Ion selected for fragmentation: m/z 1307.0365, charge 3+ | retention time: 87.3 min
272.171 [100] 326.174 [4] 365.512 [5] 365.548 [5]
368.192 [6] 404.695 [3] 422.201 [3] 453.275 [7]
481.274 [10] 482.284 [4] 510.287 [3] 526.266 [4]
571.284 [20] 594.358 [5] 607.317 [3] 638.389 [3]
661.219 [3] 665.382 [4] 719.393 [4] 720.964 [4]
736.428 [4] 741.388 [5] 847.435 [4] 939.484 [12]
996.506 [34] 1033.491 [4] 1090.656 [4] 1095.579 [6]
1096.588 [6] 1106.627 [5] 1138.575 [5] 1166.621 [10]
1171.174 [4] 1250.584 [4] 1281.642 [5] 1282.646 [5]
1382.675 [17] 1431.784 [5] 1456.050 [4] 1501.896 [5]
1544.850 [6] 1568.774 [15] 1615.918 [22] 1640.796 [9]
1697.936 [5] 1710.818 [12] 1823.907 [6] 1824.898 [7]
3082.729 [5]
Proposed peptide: GPNGLSPEILKPDLIAPGVNILAAWTDAVGPTGLPSDPR
Reliability: 0.90
Modifications: none
Precursor mass error: -0.4 ppm
Intensity explained: 76%
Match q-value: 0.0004
Order taken from the database: G1-S6, P7-K11, P12-L14, P17-I21, P31-T32, G33-L34, P35-D37, P38-R39
Labelled peaks:
272.171 y2+
996.506 y10+
1615.918 b16+
571.284 y5+
1382.675 y14+
1568.774 y15+
939.484 y9+
1710.818 y17+
481.274 int PGVNI
1166.621 y12+
1824.898 y18+ iso1
1544.850 b15+
1096.588 y11+ iso1
1095.579 y11+
368.192 int PGVN
1823.907 y18+
1431.784 b14+
1106.627 b11+
594.358 int PGVNIL
1282.646 y13+ iso1
1281.642 y13+
741.388 y7+
847.435 b9-H2O+
526.266 b6+
422.201 b5-NH3+

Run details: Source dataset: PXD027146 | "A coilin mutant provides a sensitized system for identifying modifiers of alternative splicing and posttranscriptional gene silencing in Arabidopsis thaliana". Species: Arabidopsis thaliana. Sample conditions: strain: Col-0; material: seedlings; time: 2 weeks old. Digestion was done with trypsin. For these measurements the instrument was Q Exactive and fragmentation was done by HCD.